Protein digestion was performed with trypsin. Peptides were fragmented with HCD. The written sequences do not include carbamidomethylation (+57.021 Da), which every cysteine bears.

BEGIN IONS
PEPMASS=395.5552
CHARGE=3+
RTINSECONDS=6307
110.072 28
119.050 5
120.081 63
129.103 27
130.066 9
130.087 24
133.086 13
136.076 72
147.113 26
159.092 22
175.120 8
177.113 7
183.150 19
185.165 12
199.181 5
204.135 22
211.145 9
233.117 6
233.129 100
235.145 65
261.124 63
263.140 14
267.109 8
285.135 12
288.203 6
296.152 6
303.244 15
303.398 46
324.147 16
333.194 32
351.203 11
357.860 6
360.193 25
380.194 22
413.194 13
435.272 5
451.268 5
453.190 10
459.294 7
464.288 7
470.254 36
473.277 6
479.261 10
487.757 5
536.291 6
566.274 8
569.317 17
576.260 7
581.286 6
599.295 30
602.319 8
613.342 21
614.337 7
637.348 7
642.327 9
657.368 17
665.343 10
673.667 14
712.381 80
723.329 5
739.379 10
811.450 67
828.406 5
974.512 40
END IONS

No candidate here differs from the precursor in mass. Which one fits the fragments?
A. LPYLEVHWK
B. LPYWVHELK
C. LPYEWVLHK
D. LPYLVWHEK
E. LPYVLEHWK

Final answer: E, LPYVLEHWK. Matched b and y ions per candidate: 9 for A, 6 for B, 6 for C, 7 for D and 11 for E.

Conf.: 99%
Peak assignments: immonium H at 110.072 | y1-H2O+ at 129.103 | y1-NH3+ at 130.087 | immonium Y at 136.076 | y1+ at 147.113 | immonium W at 159.092 | a2+ at 183.150 | b2+ at 211.145 | y2+ at 333.194 | y8+++ at 357.860 | int PYV at 360.193 | int LEH at 380.194 | int EHW at 453.190 | y3+ at 470.254 | b4+ at 473.277 | int VLEH at 479.261 | y7++ at 487.757 | y8++ at 536.291 | int LEHW at 566.274 | y4-H2O+ at 581.286 | y4+ at 599.295 | int PYVLE at 602.319 | y5+ at 712.381 | int PYVLEH at 739.379 | y6+ at 811.450 | y7+ at 974.512